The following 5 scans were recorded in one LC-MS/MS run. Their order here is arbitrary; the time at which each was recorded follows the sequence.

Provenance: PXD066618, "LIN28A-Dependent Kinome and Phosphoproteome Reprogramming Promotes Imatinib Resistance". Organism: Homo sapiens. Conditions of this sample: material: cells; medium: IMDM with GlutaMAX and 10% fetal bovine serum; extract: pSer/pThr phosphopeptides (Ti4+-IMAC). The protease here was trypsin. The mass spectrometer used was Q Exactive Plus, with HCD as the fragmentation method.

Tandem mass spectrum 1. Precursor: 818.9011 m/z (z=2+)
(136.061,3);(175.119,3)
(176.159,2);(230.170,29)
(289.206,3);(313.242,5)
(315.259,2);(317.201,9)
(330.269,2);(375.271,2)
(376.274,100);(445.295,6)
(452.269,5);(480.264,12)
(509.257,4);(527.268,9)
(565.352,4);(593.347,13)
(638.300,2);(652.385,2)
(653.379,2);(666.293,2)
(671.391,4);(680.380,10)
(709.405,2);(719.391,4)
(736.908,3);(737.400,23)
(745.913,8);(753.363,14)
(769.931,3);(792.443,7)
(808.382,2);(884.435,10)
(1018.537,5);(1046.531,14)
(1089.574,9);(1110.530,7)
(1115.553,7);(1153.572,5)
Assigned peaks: 230.170 -> cleaved tag | 289.206 -> a1 | 317.201 -> b1 | 376.274 -> y1 | 452.269 -> a2 | 480.264 -> b2 | 509.257 -> y2-H2O | 527.268 -> y2 | 565.352 -> a3 | 593.347 -> b3 | 638.300 -> y3-H2O | 652.385 -> a4 | 680.380 -> b4 | 709.405 -> a5 | 719.391 -> b5-H2O | 737.400 -> b5 | 753.363 -> y4 | 884.435 -> b6 | 1046.531 -> b8-CH4SO | 1110.530 -> b8
Best match: [+229.1629]-SYLSGM[+15.9949]PEC[+47.9847]K[+229.1629] [90%]
RT (min): 80.6

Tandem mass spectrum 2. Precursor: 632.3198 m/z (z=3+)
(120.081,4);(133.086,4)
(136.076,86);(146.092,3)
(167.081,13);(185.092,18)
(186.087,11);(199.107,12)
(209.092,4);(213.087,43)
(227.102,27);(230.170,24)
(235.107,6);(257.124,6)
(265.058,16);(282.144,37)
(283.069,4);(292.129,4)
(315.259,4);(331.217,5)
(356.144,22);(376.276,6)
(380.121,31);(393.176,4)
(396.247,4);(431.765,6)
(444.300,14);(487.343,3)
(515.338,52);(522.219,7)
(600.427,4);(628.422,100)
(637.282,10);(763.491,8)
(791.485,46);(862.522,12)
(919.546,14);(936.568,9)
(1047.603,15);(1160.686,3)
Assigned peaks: 136.076 -> Imm-Y | 185.092 -> y2-H3PO4 | 186.087 -> internal GQ | 199.107 -> internal PE-CO | 209.092 -> internal PE-H2O | 227.102 -> internal PE | 230.170 -> cleaved tag | 235.107 -> internal YA | 257.124 -> internal AGQ | 265.058 -> y2-H2O | 282.144 -> y3-H3PO4 | 283.069 -> y2 | 292.129 -> internal YAG | 331.217 -> b1 | 356.144 -> internal PEE | 380.121 -> y3 | 444.300 -> b2 | 487.343 -> a3 | 515.338 -> b3 | 600.427 -> a4 | 628.422 -> b4 | 637.282 -> y6-H3PO4 | 763.491 -> a5 | 791.485 -> b5 | 862.522 -> b6 | 919.546 -> b7 | 1047.603 -> b8 | 1160.686 -> b9
Best match: [+229.1629]-TLALYAGQLPEEPS[+79.9663]P [99%]
RT (min): 139.7

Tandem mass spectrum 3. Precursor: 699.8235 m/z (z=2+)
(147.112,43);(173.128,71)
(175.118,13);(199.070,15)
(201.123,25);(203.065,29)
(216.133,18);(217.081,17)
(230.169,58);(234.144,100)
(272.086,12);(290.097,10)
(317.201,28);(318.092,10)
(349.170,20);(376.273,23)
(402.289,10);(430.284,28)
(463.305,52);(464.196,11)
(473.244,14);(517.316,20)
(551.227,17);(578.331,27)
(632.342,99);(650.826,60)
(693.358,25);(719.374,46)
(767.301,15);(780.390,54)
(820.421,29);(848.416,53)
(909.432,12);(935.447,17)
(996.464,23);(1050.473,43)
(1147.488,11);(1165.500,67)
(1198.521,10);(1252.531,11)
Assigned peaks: 173.128 -> a2 | 201.123 -> b2 | 230.169 -> cleaved tag | 272.086 -> internal SDS-H2O | 290.097 -> internal SDS | 318.092 -> internal SDD | 376.273 -> y1 | 463.305 -> y2 | 578.331 -> y3 | 693.358 -> y4 | 780.390 -> y5 | 909.432 -> y6 | 996.464 -> y7 | 1198.521 -> y9
Best match: SLSDSESDDSK[+229.1629] [99%]
RT (min): 36.3

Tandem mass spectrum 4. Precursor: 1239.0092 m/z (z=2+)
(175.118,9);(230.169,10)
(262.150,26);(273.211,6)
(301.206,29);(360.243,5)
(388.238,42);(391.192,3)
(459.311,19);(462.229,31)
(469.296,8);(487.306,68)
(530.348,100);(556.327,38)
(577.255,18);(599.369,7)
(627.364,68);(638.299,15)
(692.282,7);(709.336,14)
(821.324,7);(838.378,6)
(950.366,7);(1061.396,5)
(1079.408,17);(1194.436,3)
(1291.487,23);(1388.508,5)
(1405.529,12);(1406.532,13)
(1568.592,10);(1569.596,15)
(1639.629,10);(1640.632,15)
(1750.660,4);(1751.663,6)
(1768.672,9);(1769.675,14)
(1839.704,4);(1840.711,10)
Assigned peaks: 175.118 -> y1 | 230.169 -> cleaved tag | 262.150 -> y2 | 273.211 -> a1 | 301.206 -> b1 | 360.243 -> a2 | 388.238 -> b2 | 391.192 -> y3 | 459.311 -> a3 | 462.229 -> y4 | 469.296 -> b3-H2O | 487.306 -> b3 | 577.255 -> y5 | 638.299 -> b4 | 692.282 -> y6 | 709.336 -> b5 | 821.324 -> y7 | 838.378 -> b6 | 950.366 -> y8 | 1061.396 -> y9-H2O | 1079.408 -> y9 | 1194.436 -> y10 | 1291.487 -> y11 | 1388.508 -> y12-NH3 | 1405.529 -> y12 | 1406.532 -> y12 13C | 1568.592 -> y13 | 1569.596 -> y13 13C | 1639.629 -> y14 | 1640.632 -> y14 13C | 1750.660 -> y15-H2O | 1751.663 -> y15-H2O 13C | 1768.672 -> y15 | 1769.675 -> y15 13C | 1839.704 -> y16
Best match: [+229.1629]-ASVC[+47.9847]AEAYNPDEEEDDAESR [90%]
RT (min): 82.0

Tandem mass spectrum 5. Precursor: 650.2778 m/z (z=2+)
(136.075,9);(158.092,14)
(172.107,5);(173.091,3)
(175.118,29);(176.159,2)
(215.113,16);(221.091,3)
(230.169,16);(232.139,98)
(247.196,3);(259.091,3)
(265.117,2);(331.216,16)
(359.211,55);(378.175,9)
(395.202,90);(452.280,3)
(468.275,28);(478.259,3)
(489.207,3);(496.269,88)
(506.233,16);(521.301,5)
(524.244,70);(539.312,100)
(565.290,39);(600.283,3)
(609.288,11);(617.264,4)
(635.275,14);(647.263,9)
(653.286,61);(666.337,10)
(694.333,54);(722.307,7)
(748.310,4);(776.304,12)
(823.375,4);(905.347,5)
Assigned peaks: 136.075 -> Imm-Y | 158.092 -> y1-NH3 | 175.118 -> y1 | 215.113 -> y2-NH3 | 221.091 -> internal YG | 230.169 -> cleaved tag | 232.139 -> y2 | 259.091 -> internal EE | 331.216 -> a1 | 359.211 -> b1 | 378.175 -> y3-NH3 | 395.202 -> y3 | 468.275 -> a2 | 478.259 -> b2-H2O | 496.269 -> b2 | 506.233 -> y4-H2O | 524.244 -> y4 | 635.275 -> y5-H2O | 647.263 -> b3 | 653.286 -> y5 | 748.310 -> a4 | 776.304 -> b4 | 905.347 -> b5
Best match: [+229.1629]-EHC[+47.9847]EEYGR [90%]
RT (min): 31.1